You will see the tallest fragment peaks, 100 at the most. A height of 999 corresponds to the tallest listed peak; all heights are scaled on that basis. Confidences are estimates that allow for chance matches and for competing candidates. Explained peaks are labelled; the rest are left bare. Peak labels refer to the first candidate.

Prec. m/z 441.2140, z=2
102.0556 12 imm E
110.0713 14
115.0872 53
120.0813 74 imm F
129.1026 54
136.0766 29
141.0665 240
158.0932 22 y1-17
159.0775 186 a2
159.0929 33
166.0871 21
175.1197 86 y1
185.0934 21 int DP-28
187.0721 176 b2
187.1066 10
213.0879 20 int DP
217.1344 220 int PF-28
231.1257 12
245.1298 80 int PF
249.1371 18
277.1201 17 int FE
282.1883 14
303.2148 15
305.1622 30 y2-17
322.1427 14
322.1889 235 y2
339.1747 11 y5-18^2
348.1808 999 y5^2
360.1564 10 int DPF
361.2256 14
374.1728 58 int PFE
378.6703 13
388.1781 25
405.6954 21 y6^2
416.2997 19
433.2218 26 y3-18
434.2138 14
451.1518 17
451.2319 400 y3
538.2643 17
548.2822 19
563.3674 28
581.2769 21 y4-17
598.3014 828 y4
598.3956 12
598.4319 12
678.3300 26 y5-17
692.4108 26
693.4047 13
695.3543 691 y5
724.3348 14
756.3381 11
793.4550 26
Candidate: ADPFEFR
Probability: 99%
Not ruled out: n/a
Elemental formula: C41H56N10O12
Calculated monoisotopic mass: 880.4079 Da
Mass error: +6.3 ppm
Intensity explained: 84%
Bonds covered: 6 of 6
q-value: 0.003
Measured neutral mass: 880.413 Da

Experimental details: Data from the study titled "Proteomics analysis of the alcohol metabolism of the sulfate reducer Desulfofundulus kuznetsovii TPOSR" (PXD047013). Sample origin: Desulfofundulus sp. TPOSR. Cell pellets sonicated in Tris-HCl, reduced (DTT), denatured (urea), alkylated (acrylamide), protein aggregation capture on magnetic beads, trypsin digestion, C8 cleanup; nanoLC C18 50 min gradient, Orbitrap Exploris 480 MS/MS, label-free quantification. The sample: strain: TPOSR (DSM 110707); genome: GCF_011393055.1; material: cells; time: mid-exponential phase. Proteolysis: trypsin. The instrument was Orbitrap Exploris 480, and the fragmentation method was HCD.